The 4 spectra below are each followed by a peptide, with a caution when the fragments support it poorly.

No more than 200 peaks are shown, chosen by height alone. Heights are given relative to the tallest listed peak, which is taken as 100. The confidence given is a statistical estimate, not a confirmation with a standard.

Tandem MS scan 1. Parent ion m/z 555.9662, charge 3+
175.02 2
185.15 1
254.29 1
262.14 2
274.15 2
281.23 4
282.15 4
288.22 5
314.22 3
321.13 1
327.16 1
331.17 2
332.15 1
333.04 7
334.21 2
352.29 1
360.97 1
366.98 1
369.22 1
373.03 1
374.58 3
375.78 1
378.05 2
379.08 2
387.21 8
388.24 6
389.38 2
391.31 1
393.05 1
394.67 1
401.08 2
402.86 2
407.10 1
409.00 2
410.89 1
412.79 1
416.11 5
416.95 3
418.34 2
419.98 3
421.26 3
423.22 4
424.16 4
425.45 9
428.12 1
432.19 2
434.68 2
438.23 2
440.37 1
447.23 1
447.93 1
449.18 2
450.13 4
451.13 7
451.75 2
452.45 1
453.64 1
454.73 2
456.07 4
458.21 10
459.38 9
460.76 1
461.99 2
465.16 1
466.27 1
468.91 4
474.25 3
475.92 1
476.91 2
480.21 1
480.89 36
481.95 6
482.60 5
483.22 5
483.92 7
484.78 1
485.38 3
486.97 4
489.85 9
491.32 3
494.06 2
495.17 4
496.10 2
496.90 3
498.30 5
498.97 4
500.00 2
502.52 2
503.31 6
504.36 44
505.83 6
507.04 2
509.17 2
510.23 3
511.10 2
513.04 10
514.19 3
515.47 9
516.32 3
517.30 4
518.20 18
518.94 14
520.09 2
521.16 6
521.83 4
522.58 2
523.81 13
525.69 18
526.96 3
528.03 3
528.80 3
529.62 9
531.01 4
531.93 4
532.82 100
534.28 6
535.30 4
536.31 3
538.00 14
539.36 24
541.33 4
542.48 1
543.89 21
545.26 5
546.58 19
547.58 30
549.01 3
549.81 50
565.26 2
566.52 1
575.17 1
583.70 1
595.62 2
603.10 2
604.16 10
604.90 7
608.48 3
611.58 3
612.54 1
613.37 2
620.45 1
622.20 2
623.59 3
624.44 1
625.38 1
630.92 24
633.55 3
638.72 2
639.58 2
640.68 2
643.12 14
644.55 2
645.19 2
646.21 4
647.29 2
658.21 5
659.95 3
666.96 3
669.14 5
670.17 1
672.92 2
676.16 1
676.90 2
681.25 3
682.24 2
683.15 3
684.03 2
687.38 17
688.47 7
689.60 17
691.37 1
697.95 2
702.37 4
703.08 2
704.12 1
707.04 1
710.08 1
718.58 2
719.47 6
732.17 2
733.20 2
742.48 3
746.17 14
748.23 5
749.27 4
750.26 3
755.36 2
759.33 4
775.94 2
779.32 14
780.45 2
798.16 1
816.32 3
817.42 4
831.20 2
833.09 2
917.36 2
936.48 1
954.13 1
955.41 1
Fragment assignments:
y1 +R 175.02
y2 +L 288.22
y3 +V 387.21
y4 +A 458.21
y7 +GAT 687.38
b5²⁺ 425.45
b6²⁺ +E 489.85
b7²⁺ +G 518.20
b9²⁺ +AT 604.16
b11²⁺ +AV 689.60
b12²⁺ +L 746.17
b6-H2O²⁺ 480.89
b10-H2O²⁺ 630.92
p-H2O³⁺ 549.81
y7+i 688.47
Potential peptides: {"[+304.2071]-NEEATEGATAVLR via the M+1 peak": "60%", "something unlisted": "40%"}

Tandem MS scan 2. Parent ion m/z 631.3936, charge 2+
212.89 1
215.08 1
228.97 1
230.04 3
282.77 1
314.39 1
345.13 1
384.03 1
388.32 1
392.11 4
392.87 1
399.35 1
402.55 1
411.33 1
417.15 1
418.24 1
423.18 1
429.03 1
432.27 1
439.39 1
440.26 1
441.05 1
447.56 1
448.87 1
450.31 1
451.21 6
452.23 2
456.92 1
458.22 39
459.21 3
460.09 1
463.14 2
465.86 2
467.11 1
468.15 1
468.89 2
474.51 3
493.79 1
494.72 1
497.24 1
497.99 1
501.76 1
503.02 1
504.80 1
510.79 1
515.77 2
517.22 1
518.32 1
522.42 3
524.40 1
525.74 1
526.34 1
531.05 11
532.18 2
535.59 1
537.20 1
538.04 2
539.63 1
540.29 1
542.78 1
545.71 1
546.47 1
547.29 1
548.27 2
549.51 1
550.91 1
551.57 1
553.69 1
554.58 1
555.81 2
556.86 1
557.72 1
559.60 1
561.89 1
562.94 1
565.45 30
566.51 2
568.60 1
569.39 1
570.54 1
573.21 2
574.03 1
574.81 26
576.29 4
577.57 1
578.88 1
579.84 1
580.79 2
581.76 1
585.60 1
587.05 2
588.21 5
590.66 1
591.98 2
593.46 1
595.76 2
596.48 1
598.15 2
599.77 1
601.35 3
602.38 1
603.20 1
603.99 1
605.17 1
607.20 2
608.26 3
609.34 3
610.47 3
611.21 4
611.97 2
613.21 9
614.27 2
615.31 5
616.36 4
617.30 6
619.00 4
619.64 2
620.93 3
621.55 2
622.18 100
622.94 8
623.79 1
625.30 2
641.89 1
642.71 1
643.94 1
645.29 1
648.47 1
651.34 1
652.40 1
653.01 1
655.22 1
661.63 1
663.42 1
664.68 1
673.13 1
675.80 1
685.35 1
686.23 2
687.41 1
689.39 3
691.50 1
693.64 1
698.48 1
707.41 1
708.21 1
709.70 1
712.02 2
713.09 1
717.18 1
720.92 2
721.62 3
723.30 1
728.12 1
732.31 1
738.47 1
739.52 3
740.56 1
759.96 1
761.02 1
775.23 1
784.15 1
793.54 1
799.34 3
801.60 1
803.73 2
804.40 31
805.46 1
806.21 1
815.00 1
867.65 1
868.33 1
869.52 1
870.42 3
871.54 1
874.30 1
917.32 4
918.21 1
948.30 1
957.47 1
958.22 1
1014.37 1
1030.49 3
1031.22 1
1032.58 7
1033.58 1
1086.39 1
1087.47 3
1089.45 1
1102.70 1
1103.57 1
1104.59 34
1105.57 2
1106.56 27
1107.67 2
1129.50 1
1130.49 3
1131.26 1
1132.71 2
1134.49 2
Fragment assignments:
y4 458.22
y5 +D 573.21
y7 +LI 799.34
y8 +A 870.42
b1 +[+304.2071]-S 392.11
b3 +AL 576.29
b4 +I 689.39
b5 +D 804.40
b7 +LL 1030.49
b8 +G 1087.47
p-H2O²⁺ 622.18
y4+i 459.21
y5+i 574.03
b5+i 805.46
y8+i 871.54
Potential peptides: {"[+304.2071]-SALIDLLGR": "99%"}

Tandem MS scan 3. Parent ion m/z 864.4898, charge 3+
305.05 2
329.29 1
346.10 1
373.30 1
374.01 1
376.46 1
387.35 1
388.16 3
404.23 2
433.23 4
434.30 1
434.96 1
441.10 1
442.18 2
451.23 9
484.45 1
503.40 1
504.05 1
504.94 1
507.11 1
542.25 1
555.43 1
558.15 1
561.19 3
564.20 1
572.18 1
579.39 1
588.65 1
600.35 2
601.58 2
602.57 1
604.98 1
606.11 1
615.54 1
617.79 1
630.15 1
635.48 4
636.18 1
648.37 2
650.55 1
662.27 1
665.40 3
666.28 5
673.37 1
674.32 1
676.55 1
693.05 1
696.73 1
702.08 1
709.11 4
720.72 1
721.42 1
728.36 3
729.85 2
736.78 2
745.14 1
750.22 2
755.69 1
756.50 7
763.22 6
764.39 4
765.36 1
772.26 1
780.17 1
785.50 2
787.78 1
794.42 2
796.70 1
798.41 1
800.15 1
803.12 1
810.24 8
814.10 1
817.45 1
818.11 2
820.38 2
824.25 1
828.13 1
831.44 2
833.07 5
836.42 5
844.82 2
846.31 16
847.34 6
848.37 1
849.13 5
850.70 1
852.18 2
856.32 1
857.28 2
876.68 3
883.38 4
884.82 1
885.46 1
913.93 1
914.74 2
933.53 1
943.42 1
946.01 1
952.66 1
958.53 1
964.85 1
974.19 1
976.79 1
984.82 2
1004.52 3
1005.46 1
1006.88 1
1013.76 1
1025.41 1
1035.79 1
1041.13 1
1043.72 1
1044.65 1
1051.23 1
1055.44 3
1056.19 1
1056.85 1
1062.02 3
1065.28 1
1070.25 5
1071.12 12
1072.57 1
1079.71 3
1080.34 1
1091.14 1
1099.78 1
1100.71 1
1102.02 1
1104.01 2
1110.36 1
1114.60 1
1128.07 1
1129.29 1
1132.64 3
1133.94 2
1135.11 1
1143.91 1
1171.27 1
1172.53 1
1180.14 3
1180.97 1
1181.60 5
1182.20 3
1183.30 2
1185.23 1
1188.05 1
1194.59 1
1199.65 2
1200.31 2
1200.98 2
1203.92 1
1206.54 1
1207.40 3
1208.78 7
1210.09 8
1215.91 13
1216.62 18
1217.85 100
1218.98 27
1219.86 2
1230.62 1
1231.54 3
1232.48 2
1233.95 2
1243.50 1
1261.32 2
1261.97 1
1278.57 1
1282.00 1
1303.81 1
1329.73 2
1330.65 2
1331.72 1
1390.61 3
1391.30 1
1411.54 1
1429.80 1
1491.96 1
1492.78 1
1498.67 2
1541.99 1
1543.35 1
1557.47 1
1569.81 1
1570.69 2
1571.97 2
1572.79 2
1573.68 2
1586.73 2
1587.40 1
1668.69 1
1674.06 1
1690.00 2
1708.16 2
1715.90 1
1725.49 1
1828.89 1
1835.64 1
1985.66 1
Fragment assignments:
y1 +K[+304.2071] 451.23
y2 +K[+304.2071] 883.38
y2²⁺ 442.18
y6 1329.73
y6²⁺ 665.40
y7²⁺ +E 729.85
y10²⁺ +LQQ 914.74
y14²⁺ 1079.71
b5 763.22
b7 +LQ 1004.52
b8 +Q 1132.64
b10 +EE 1390.61
b7+i 1005.46
Potential peptides: {"[+304.2071]-QATSALQQEETSEK[+304.2071]K[+304.2071] via the M+1 peak": "99%"}
Taxon: Homo sapiens

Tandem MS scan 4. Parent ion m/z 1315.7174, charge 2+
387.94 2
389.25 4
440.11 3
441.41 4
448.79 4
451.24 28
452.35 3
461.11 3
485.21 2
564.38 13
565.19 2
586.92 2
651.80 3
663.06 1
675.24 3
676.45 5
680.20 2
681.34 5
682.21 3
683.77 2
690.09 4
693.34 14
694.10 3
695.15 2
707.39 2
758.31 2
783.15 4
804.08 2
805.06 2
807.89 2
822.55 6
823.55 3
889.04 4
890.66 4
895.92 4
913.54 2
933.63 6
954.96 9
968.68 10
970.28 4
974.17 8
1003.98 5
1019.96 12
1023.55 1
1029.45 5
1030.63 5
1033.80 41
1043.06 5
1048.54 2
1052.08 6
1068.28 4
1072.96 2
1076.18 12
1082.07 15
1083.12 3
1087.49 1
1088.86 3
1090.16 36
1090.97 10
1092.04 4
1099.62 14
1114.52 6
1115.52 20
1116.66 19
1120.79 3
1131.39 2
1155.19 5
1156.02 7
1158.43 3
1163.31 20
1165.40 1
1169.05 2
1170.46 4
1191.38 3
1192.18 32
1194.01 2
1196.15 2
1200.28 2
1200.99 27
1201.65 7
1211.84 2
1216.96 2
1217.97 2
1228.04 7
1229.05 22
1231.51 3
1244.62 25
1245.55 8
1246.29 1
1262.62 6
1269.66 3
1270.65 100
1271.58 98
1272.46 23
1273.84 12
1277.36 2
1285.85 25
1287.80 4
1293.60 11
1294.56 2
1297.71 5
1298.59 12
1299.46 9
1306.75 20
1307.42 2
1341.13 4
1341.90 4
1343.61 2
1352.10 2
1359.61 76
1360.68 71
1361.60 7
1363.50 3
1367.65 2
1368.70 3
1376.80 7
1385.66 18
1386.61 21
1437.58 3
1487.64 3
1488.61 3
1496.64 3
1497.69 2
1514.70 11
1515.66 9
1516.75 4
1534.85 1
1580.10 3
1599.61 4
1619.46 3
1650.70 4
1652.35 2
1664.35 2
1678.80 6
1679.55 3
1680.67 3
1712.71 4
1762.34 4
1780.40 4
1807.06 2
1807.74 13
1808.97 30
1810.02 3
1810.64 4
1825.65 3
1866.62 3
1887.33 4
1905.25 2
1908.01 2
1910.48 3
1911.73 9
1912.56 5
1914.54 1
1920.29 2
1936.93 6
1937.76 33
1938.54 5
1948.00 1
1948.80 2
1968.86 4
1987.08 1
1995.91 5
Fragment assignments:
y1 +K[+304.2071] 451.24
y2 +I 564.38
y3 +E 693.34
y4 +E 822.55
y6 +YE 1114.52
y7 +R 1270.65
y8 +D 1385.66
y9 +E 1514.70
y10²⁺ +K[+304.2071] 974.17
b4 1115.52
b5 +E 1244.62
b6 +D 1359.61
b8 +RY 1678.80
b9 +E 1807.74
b10 +E 1936.93
b11²⁺ +E 1033.80
b12²⁺ +I 1090.16
y8-H2O 1367.65
y8-NH3 1368.70
y9-H2O 1496.64
y1+i 452.35
y2+i 565.19
y4+i 823.55
b5+i 1245.55
y7+i 1271.58
b6+i 1360.68
y9+i 1515.66
Potential peptides: {"[+304.2071]-YSQK[+304.2071]EDRYEEEIK[+304.2071] via the M+1 peak": "99%"}
Taxon: Homo sapiens

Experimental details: The sample analysed here came from Homo sapiens. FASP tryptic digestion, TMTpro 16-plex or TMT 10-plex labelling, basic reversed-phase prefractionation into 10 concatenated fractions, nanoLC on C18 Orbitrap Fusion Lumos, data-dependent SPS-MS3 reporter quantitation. Digestion was done with trypsin. The measurements used Orbitrap Fusion Lumos as the mass spectrometer and CID for fragmentation. Low-resolution MS/MS; allow 0.5 m/z on fragment masses.